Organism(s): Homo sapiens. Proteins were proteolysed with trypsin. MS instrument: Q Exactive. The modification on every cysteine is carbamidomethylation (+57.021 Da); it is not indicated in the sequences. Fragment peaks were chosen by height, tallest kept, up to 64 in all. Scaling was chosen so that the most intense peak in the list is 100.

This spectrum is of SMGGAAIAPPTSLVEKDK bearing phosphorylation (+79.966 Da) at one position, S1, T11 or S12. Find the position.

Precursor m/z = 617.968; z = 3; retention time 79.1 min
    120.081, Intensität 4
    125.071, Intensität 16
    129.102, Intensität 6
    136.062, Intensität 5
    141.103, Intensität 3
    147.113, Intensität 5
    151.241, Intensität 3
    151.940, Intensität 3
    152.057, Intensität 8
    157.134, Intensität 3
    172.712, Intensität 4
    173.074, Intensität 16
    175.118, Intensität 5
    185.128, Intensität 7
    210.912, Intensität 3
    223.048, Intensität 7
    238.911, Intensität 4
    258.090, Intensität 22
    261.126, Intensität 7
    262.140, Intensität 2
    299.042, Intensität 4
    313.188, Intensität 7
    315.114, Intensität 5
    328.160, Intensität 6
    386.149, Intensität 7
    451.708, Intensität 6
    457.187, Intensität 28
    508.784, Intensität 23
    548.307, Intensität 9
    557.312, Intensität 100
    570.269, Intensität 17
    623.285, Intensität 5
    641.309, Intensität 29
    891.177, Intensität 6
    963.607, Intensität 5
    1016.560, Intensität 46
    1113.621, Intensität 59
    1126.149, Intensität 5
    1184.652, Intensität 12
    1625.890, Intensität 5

Supporting ion data: y10++ at 557.312, y9 at 1016.560 and y10 at 1113.621. Fit: S1, not T11. Fits S1, not S12: y10++ at 557.312, y9 at 1016.560 and y10 at 1113.621. The location is S1: S[+79.9663]MGGAAIAPPTSLVEKDK.

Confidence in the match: near certain
Fragment assignments: 557.312 (y10++) | 1113.621 (y10) | 1016.560 (y9) | 641.309 (b8-H3PO4) | 457.187 (b6-H3PO4) | 508.784 (y9++) | 258.090 (b3-H3PO4) | 570.269 (b7-H3PO4) | 1184.652 (y11) | 548.307 (y10-H2O++) | 386.149 (b5-H3PO4) | 313.188 (int. GAAI) | 185.128 (int. AI) | 129.102 (y1-H2O) | 147.113 (y1) | 315.114 (b4-H3PO4) | 299.042 (b2) | 157.134 (int. AI-CO) | 262.140 (y2)